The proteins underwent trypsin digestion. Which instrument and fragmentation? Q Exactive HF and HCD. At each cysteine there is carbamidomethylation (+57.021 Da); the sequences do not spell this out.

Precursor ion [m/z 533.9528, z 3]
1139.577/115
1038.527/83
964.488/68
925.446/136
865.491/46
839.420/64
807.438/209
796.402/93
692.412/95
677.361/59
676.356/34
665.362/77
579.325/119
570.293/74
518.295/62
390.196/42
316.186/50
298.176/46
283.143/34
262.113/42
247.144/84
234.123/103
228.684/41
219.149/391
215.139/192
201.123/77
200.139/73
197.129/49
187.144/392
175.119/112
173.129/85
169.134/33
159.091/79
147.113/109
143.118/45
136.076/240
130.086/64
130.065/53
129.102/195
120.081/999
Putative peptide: FVTLTLEMFKQDK
Confidence in the match: confident, 99%
PTMs: none
Theoretical neutral mass: 1598.8378 Da
Bonds covered: 9 of 12
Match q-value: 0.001
Stretches of unproven order: F1-V2, T3-L4, Q11-D12
Assigned peaks: 120.081 imm(F), 129.102 y(1)-H2O, 130.086 y(1)-NH3, 147.113 y(1), 173.129 internal VT-CO, 187.144 internal TL-CO, 197.129 internal TL-H2O, 201.123 internal VT, 215.139 internal TL, 219.149 a(2), 247.144 b(2), 298.176 internal TLT-H2O, 316.186 internal TLT, 390.196 y(3), 518.295 y(4), 570.293 y(9) 2+, 665.362 y(5), 677.361 y(11) 2+, 796.402 y(6), 925.446 y(7), 1038.527 y(8), 1139.577 y(9)